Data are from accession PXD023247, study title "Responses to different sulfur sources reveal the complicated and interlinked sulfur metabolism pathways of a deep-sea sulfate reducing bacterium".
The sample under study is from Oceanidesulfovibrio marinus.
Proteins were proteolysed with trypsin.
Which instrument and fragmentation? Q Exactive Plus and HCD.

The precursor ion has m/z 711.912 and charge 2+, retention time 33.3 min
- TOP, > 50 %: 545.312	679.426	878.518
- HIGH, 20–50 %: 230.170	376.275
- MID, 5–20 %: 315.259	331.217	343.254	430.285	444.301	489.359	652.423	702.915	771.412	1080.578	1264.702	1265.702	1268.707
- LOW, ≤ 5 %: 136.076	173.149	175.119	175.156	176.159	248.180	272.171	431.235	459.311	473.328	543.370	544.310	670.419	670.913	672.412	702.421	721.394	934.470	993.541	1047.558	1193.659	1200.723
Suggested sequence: [TMT6plex]-LSDPEYIK[TMT6plex] [0.90]
Elemental formula: C60[13C]8H109N11[15N]2O19
Calculated mass: 1421.8172 Da
Explained intensity: 60%
Backbone bonds with an ion: 6 of 7
Measured neutral mass: 1421.809 Da
Annotation: imm(Y) at 136.076, cleaved tag at 230.170, a1 at 315.259, b1 at 343.254, y1 at 376.275, b2 at 430.285, y2 at 489.359, b3 at 545.312, y3 at 652.423, precursor-H2O++ at 702.915, b5 at 771.412, y5 at 878.518, b6 at 934.470, y6 at 993.541, b7 at 1047.558, y7 at 1080.578